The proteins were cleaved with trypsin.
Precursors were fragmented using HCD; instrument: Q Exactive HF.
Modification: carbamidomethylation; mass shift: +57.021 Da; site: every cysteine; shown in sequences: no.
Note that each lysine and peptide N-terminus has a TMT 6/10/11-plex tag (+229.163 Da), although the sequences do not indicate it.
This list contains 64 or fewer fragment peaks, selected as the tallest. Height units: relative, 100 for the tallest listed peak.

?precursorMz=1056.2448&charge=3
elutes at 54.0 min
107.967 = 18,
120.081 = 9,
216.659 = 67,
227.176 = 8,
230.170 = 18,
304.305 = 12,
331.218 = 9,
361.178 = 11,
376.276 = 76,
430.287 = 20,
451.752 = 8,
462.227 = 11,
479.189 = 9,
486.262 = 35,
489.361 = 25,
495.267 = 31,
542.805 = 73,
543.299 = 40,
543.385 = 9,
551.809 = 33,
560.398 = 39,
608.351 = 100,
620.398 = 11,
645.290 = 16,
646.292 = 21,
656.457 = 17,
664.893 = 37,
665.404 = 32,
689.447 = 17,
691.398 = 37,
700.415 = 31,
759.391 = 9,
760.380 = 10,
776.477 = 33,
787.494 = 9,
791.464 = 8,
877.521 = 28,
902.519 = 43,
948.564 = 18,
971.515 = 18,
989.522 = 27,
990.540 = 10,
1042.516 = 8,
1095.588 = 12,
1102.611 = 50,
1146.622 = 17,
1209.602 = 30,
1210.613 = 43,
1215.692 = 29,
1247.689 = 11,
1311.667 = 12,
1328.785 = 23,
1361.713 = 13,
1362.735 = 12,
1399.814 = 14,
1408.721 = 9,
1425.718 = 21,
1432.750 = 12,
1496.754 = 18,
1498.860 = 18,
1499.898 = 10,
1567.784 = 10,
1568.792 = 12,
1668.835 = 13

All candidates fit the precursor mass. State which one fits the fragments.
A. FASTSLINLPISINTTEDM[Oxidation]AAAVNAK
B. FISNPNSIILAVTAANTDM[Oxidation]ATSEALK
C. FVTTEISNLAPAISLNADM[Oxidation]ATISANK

B
The counts of b and y ions that match are 1 for A, 21 for B and 1 for C.

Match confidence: high
Peak annotations: imm(F) at 120.081; intact tag at 230.170; y1 at 376.276; y2 at 489.361; y3 at 560.398; y4 at 689.447; b4 at 691.398; y5 at 776.477; y6 at 877.521; y7 at 948.564; b7-H2O at 971.515; b7 at 989.522; y8 at 1095.588; b8 at 1102.611; y9-CH4SO at 1146.622; y9 at 1210.613; b9 at 1215.692; y10 at 1311.667; b10 at 1328.785; y11-CH4SO at 1361.713; b11 at 1399.814; y11 at 1425.718; y12-CH4SO at 1432.750; y12 at 1496.754; b12 at 1498.860; y13 at 1567.784; y13 isotope at 1568.792; y14 at 1668.835